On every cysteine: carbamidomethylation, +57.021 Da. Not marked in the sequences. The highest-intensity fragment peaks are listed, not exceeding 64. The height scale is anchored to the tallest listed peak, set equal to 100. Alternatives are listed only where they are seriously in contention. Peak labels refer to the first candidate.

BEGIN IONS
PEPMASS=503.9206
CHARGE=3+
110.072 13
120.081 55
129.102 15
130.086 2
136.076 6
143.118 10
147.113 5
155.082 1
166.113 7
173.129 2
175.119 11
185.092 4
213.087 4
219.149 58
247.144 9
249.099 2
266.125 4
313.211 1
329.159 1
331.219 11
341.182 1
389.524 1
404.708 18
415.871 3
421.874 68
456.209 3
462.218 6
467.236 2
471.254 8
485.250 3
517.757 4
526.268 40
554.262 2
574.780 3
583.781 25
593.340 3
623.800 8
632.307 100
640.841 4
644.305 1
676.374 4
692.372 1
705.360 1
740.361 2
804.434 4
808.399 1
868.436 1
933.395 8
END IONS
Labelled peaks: y1 +R = 175.119, y2 +R = 331.219, y2++ = 166.113, y7 = 808.399, y7++ = 404.708, y8++ +D = 462.218, y9++ +K = 526.268, y10++ +D = 583.781, y10+++ = 389.524, y11++ +P = 632.307, y11+++ = 421.874, b2 +FV = 247.144, y2-H2O = 313.211, y6-NH3 = 644.305, y9-NH3++ = 517.757, y10-H2O++ = 574.780, y11-NH3++ = 623.800, a2 = 219.149, internal PD-CO = 185.092, internal PD = 213.087, internal PDK = 341.182, internal PDKD = 456.209, F immonium = 120.081
Matches: {"FVPDKDFSGADRR": "99%"}
Mods: none | Formula: C66H100N20O21 | Precursor error: +1.8 ppm | Share of listed intensity explained: 80% | Bonds covered: 7 of 12 | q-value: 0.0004

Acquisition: Sample: Xenopus laevis. Enzyme used for proteolysis: trypsin. Acquired on Q Exactive.